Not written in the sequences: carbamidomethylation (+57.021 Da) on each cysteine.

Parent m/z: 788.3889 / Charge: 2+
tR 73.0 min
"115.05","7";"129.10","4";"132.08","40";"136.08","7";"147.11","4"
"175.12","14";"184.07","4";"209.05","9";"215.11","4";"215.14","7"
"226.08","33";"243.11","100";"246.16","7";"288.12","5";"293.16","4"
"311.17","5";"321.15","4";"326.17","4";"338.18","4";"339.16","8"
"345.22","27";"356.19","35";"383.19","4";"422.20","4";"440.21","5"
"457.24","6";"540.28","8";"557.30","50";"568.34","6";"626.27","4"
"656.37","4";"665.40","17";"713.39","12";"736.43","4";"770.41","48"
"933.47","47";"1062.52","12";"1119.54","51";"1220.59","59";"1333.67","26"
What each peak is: 243.11 is b2+ | 1220.59 is y12+ | 1119.54 is y11+ | 557.30 is y5+ | 770.41 is y8+ | 933.47 is y9+ | 356.19 is b3+ | 226.08 is b2-NH3+ | 345.22 is y3+ | 1333.67 is y13+ | 175.12 is y1+ | 713.39 is y7+ | 1062.52 is y10+ | 339.16 is b3-NH3+ | 540.28 is y5-NH3+ | 136.08 is imm. Y | 115.05 is internal-GG | 215.14 is internal-LT | 246.16 is y2+ | 457.24 is b4+ | 440.21 is b4-NH3+ | 311.17 is internal-GGVP | 288.12 is internal-TGE | 626.27 is b6-NH3+ | 215.11 is a2+ | 383.19 is internal-PDVA | 656.37 is y6+ | 338.18 is b3-H2O+
Proposed peptide: NQLTGEYGGVPDVAR
Estimated confidence: confident
Close rivals: nothing close
PTMs: none | Monoisotopic mass: 1574.7689 Da | Explained intensity: 85% | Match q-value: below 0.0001

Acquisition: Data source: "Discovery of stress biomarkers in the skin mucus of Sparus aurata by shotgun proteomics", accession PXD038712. Material from Sparus aurata was analysed. Recorded for this sample: material: skin mucus; treatment: hypoxia. The digesting enzyme was trypsin. Instrument of acquisition: Q Exactive.